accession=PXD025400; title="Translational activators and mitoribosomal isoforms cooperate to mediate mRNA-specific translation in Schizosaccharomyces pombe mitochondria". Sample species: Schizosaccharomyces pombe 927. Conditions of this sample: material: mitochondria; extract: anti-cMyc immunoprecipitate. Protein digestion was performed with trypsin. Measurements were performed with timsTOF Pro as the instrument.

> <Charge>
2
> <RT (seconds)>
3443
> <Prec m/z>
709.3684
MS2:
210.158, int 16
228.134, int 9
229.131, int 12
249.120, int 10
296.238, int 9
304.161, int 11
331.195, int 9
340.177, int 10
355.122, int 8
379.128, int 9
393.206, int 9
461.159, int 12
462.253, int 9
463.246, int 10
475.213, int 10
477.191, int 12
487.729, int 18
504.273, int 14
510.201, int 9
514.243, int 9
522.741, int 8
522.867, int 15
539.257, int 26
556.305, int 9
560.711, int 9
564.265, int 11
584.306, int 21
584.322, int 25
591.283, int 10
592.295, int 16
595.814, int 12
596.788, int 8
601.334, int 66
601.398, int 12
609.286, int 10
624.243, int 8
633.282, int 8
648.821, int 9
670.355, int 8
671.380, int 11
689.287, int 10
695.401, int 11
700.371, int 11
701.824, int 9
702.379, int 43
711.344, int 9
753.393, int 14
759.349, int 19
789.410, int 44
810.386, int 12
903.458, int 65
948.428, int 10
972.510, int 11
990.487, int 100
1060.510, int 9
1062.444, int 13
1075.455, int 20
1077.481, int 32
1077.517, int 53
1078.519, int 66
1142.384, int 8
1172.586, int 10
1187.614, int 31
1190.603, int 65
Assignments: 304.161 y2+ +ER | 504.273 y4+ +SL | 601.334 y5+ +P | 702.379 y6+ +T | 789.410 y7+ +S | 903.458 y8+ +N | 990.487 y9+ +S | 1077.517 y10+ +S | 539.257 y10++ | 1190.603 y11+ +L | 595.814 y11++ | 228.134 b2+ +NI | 584.306 y5-NH3+ | 1060.510 y10-NH3+ | 1172.586 y11-H2O+ | 700.371 precursor-H2O++ | 1078.519 y10+ isotope
Proposed sequence: NILSSNSTPSLER (secure, 99%)
Modified residues: none
Monoisotopic mass: 1416.7209 Da
Precursor mass error: +1.0 ppm
Explained intensity: 52%
Protein: Lon protease homolog, mitochondrial (pim1, Q09769)
Taxon: Schizosaccharomyces pombe